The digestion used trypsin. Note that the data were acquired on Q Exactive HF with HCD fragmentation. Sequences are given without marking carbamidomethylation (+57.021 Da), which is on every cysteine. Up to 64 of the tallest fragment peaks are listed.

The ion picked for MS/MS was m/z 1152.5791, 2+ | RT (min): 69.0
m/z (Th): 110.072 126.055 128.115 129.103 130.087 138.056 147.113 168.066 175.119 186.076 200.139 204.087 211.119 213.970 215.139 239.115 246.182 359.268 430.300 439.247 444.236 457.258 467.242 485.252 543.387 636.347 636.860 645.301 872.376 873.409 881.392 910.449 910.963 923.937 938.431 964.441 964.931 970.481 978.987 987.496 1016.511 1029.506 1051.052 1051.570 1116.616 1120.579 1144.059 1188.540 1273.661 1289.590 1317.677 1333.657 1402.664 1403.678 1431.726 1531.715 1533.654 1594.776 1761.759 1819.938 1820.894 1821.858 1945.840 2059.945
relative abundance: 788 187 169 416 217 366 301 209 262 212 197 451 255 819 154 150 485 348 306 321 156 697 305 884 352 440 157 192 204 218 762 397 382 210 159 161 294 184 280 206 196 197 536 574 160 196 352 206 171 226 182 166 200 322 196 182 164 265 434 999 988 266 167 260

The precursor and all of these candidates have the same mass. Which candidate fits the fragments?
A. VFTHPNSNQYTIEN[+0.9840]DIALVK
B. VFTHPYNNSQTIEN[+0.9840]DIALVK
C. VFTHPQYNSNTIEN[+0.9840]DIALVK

It's C: VFTHPQYNSNTIEN[+0.9840]DIALVK.

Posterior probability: 0.90
Peak annotations:
- y1, 147.113
- y2, 246.182
- y3, 359.268
- y4, 430.300
- y5, 543.387
- y10, 1116.616
- y12, 1317.677
- y13, 1431.726
- y14, 1594.776
- y16, 1819.938
- y16++, 910.449
- y17++, 978.987
- y18++, 1029.506
- b4, 485.252
- b7, 873.409
- b10, 1188.540
- b11, 1289.590
- b11++, 645.301
- b12, 1402.664
- b13, 1531.715
- b15, 1761.759
- b15++, 881.392
- y1-H2O, 129.103
- y1-NH3, 130.087
- y17-NH3++, 970.481
- b4-H2O, 467.242
- b15-H2O++, 872.376
- b17-H2O++, 964.441
- b17-NH3++, 964.931
- a4, 457.258
- precursor-NH3++, 1144.059
- int TH-CO, 211.119
- int TI, 215.139
- int TH, 239.115
- Imm-H, 110.072
- b12 isotope, 1403.678